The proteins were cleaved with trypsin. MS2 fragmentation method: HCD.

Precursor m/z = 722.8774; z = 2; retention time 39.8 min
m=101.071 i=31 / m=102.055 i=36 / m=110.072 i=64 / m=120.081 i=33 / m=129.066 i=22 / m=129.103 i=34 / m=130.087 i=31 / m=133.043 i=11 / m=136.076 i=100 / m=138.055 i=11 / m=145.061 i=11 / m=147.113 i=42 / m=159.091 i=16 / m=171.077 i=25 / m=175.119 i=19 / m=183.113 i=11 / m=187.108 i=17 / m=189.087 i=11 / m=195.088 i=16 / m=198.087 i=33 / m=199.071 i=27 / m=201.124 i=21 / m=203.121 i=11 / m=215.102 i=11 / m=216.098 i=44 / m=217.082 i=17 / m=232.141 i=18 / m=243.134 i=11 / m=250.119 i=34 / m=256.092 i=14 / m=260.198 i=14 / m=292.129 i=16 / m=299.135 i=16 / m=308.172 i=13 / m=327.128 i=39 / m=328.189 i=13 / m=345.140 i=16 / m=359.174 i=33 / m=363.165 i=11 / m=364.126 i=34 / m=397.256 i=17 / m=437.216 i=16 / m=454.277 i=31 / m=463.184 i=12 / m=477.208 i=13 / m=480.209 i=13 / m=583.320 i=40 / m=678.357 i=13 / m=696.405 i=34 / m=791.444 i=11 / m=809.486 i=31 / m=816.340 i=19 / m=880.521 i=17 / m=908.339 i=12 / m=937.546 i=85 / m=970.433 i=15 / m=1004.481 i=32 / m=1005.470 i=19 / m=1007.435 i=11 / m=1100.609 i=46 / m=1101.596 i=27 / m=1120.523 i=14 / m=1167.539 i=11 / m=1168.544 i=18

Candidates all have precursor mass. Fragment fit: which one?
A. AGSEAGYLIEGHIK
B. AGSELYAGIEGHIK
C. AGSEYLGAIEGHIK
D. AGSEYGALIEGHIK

D; AGSEYGALIEGHIK.

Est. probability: 99%
Peaks accounted for: y1 = 147.113; y2 = 260.198; y3 = 397.256; y4 = 454.277; y5 = 583.320; y6 = 696.405; y7 = 809.486; y8 = 880.521; y9 = 937.546; y10 = 1100.609; b2 = 129.066; b3 = 216.098; b4 = 345.140; y1-H2O = 129.103; y1-NH3 = 130.087; y13-H2O 2+ = 678.357; b3-H2O = 198.087; b4-H2O = 327.128; b12-H2O = 1167.539; a2 = 101.071; int(GS) = 145.061; int(SE-CO) = 189.087; int(GH) = 195.088; int(SE-H2O) = 199.071; int(SE) = 217.082; int(IE) = 243.134; int(YGA) = 292.129; int(GHI) = 308.172; int(IEGH) = 437.216; imm E = 102.055; imm H = 110.072; imm Y = 136.076